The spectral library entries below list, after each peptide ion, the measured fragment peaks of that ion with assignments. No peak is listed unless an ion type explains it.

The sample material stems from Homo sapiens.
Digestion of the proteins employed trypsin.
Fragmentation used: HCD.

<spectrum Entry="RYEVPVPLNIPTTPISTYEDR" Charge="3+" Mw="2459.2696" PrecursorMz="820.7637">
<mz_array>136.076 171.113 175.119 181.097 183.149 199.107 211.144 282.145 290.145 300.155 323.171 325.187 421.231 432.191 438.270 490.737 532.256 548.282 591.338 591.838 640.311 683.301 716.409 744.404 770.331 883.416 926.549 954.541 980.469 1040.592 1068.583 1081.514 1153.673 1181.669 1182.568 1261.603 1279.616 1392.692</mz_array>
<intensity_array>7 4 18 8 10 4 9 10 3 4 6 32 6 3 5 7 3 12 4 4 4 3 18 70 12 3 5 12 37 7 51 8 31 15 10 9 100 3</intensity_array>
<annotation>"imm(Y)" "internal PT-CO" "y1" "internal PT-H2O" "internal PL-CO" "internal PT" "internal PL" "internal PTT-H2O" "y2" "internal PTT" "b5^2+" "internal PLN" "b7^2+" "b3-NH3" "internal PLNI" "y8^2+" "y9-H2O^2+" "b4" "b10^2+" "b10^2+ isotope" "y11^2+" "y5" "a6" "b6" "y6" "y7" "a8" "b8" "y8" "a9" "b9" "y9" "a10" "b10" "y10" "y11-H2O" "y11" "y12"</annotation>
</spectrum>
ID confidence: very strong, 99%